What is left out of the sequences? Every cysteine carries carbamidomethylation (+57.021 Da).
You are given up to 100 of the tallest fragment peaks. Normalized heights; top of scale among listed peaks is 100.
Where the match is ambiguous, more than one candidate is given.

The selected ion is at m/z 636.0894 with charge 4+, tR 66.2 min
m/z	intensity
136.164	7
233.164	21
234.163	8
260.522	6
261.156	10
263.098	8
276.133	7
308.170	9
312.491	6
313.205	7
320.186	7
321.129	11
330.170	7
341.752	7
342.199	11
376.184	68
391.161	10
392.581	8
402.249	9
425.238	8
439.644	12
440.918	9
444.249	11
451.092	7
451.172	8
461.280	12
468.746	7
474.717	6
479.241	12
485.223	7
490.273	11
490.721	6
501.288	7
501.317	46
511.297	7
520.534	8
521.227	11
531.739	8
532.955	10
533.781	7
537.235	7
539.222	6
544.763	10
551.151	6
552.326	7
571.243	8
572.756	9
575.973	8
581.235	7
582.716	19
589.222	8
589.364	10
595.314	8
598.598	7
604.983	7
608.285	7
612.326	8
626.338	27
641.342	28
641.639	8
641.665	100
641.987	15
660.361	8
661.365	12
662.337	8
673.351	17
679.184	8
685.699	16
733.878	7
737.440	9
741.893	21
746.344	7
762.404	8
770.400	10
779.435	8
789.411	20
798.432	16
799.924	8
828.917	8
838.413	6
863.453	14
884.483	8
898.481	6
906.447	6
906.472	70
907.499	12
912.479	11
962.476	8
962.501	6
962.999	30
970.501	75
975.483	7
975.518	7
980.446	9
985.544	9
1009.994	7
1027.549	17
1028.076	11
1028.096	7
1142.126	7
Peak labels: 233.164: a2, 261.156: b2, 342.199: int(DLI), 376.184: b3, 402.249: y3, 501.317: y4, 660.361: y11(2+), 737.440: y6, 741.893: y12(2+), 798.432: y13(2+), 906.472: y15(2+), 970.501: y16(2+)
Assignment: LFDLIQSELYVRPDDVHVNIR [0.99]
PTMs: none
Molecular formula: C115H181N31O34
Mass error: -4.0 ppm
Share of listed intensity explained: 28%
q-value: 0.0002
Neutral mass: 2540.328 Da
Order not shown by the fragments: L1-F2, S7-E8, V11-D15, V16-H17, N19-R21

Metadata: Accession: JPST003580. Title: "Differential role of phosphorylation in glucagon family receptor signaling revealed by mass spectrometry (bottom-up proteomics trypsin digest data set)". The origin of the sample is Homo sapiens. The study asks which C-terminal tail residues of glucagon-family class B1 GPCRs (GCGR, GIPR, GLP-1R) become phosphorylated after agonist stimulation. In this bottom-up dataset, HEK293-derived cells transiently expressing FLAG-tagged GCGR or GIPR were stimulated for 10 min with 1 µM native peptide agonist or DMSO vehicle. In a further GCGR experiment, cells were treated with a biotinylated agonist or antagonist and the receptor was enriched on streptavidin. Receptors were immunoprecipitated or enriched and digested with trypsin for phosphopeptide quantification. Conditions of this sample: strain: FreeStyle 293-F; material: cells; treatment: biotinylated GCGR agonist; dose: 1 µM; time: 10 min. Digested with trypsin.